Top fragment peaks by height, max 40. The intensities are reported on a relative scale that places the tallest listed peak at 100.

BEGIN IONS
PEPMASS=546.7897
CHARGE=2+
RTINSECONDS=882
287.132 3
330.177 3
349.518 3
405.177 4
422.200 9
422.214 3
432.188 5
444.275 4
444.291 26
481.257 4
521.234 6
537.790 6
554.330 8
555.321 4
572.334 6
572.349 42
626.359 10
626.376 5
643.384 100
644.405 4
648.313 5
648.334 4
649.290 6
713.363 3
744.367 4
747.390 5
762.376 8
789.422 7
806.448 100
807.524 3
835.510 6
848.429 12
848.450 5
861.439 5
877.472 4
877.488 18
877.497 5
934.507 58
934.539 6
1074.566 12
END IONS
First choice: SAGAYAQLVGR [99%]
Mods: none
Chemical formula: C47H77N15O15
Theoretical neutral mass: 1091.5724 Da
Error: -6.9 ppm
Share of listed intensity explained: 77%
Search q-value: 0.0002
Protein: Large ribosomal subunit protein uL2 (rplB, Q9A8V0)
Species: Caulobacter vibrioides
Observed mass: 1091.565 Da
Order not shown by the fragments: S1-A2, G10-R11
Matched peaks: 444.291: y4; 572.349: y5; 643.384: y6; 806.448: y7; 877.488: y8; 934.507: y9; 287.132: b4; 521.234: b6; 649.290: b7; 762.376: b8; 861.439: b9; 555.321: y5-NH3; 626.359: y6-NH3; 789.422: y7-NH3; 432.188: b5-H2O; 744.367: b8-H2O; 537.790: parent-H2O++

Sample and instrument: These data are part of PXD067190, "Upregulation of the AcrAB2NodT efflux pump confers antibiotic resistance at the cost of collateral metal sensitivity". The sample comes from Caulobacter vibrioides. Sample details: material: whole cells (total protein fraction). The peptides come from proteins digested with trypsin. Note that the instrument was timsTOF Pro.